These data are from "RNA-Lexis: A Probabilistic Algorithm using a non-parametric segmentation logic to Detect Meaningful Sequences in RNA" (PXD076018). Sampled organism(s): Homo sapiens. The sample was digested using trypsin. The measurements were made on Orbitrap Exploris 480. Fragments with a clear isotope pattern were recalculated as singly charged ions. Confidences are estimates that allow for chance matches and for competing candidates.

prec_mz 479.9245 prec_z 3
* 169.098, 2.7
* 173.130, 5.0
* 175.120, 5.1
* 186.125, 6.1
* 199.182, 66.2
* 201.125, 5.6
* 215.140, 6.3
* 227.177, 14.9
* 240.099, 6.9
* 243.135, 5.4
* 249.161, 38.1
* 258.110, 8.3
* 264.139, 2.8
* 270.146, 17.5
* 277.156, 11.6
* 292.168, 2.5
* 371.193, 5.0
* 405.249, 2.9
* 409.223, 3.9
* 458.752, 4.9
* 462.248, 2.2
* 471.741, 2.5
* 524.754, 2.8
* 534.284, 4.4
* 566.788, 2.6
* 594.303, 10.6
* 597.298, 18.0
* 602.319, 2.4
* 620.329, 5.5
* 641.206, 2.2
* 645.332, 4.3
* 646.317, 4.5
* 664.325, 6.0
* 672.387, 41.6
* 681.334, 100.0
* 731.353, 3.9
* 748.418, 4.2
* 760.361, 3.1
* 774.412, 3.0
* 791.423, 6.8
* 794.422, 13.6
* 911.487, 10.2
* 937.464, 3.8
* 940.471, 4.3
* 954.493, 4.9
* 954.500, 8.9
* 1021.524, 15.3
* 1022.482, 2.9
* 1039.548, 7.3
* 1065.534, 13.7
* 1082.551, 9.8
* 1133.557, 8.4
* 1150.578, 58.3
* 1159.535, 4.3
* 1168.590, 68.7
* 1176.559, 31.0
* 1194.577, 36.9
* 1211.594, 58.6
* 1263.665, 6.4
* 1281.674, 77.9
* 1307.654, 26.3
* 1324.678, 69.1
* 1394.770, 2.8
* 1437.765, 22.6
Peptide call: LLEQYKEESK(+43.01)K
Confidence: 0.80
Lower-ranked matches: LLEQYK(+43.01)EESKK, probability 0.05
Localization is not certain.
Measured neutral mass: 1436.752 Da
Matched peaks under the best match:
* 169.098, 2.7 none
* 173.130, 5.0 none
* 175.120, 5.1 none
* 186.125, 6.1 none
* 199.182, 66.2 a2
* 201.125, 5.6 none
* 215.140, 6.3 none
* 227.177, 14.9 b2
* 240.099, 6.9 none
* 243.135, 5.4 none
* 249.161, 38.1 none
* 258.110, 8.3 none
* 264.139, 2.8 none
* 270.146, 17.5 none
* 277.156, 11.6 none
* 292.168, 2.5 none
* 371.193, 5.0 LEQ internal
* 405.249, 2.9 y3
* 409.223, 3.9 none
* 458.752, 4.9 none
* 462.248, 2.2 none
* 471.741, 2.5 none
* 524.754, 2.8 none
* 534.284, 4.4 y4
* 566.788, 2.6 none
* 594.303, 10.6 none
* 597.298, 18.0 y9-18^2
* 602.319, 2.4 none
* 620.329, 5.5 none
* 641.206, 2.2 none
* 645.332, 4.3 none
* 646.317, 4.5 none
* 664.325, 6.0 none
* 672.387, 41.6 none
* 681.334, 100.0 none
* 731.353, 3.9 none
* 748.418, 4.2 none
* 760.361, 3.1 none
* 774.412, 3.0 none
* 791.423, 6.8 y6
* 794.422, 13.6 none
* 911.487, 10.2 none
* 937.464, 3.8 y7-17
* 940.471, 4.3 none
* 954.493, 4.9 y7
* 954.500, 8.9 none
* 1021.524, 15.3 none
* 1022.482, 2.9 none
* 1039.548, 7.3 none
* 1065.534, 13.7 y8-17
* 1082.551, 9.8 y8
* 1133.557, 8.4 none
* 1150.578, 58.3 none
* 1159.535, 4.3 none
* 1168.590, 68.7 none
* 1176.559, 31.0 none
* 1194.577, 36.9 y9-17
* 1211.594, 58.6 y9
* 1263.665, 6.4 none
* 1281.674, 77.9 none
* 1307.654, 26.3 y10-17
* 1324.678, 69.1 y10
* 1394.770, 2.8 none
* 1437.765, 22.6 p